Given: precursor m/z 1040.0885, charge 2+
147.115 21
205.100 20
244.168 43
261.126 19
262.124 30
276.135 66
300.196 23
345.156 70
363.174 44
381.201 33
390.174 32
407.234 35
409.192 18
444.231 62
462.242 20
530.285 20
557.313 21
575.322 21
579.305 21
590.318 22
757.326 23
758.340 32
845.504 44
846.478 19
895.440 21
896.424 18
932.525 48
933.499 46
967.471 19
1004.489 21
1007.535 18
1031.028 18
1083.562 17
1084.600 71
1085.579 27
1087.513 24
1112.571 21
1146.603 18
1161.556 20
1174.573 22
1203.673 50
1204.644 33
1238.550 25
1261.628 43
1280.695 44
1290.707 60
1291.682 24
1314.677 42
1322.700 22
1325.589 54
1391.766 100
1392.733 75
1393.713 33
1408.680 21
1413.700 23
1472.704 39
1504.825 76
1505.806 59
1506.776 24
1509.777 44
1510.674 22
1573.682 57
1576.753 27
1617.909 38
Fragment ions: 147.115 is y1; 244.168 is y2; 407.234 is y3; 932.525 is y8; 1203.673 is y11; 1290.707 is y12; 1391.766 is y13; 1504.825 is y14; 1617.909 is y15; 276.135 is b2; 363.174 is b3; 462.242 is b4; 575.322 is b5; 933.499 is b9; 345.156 is b3-H2O; 444.231 is b4-H2O; 557.313 is b5-H2O; 1314.677 is b13-NH3; 300.196 is internal SVI
Suggested sequence: FQSVIITSGTLSPLDIYPK, high
Chemical formula: C97H155N21O29; Calculated mass: 2078.1300 Da; Precursor error: +15.6 ppm; Explained intensity: 40%; Backbone bonds with an ion: 12 of 18; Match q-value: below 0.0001; Protein: General transcription and DNA repair factor IIH helicase subunit XPD (ERCC2, P18074); Position in protein: 451-469; Stretches of unproven order: F1-Q2, T10-L11, S12-I16

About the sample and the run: The material is from Homo sapiens. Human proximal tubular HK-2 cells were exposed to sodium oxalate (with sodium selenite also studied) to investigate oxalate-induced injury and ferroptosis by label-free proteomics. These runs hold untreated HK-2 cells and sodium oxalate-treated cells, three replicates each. Sample conditions: strain: HK-2; material: cells. The enzyme used for digestion was trypsin. Instrument: Q Exactive, HCD.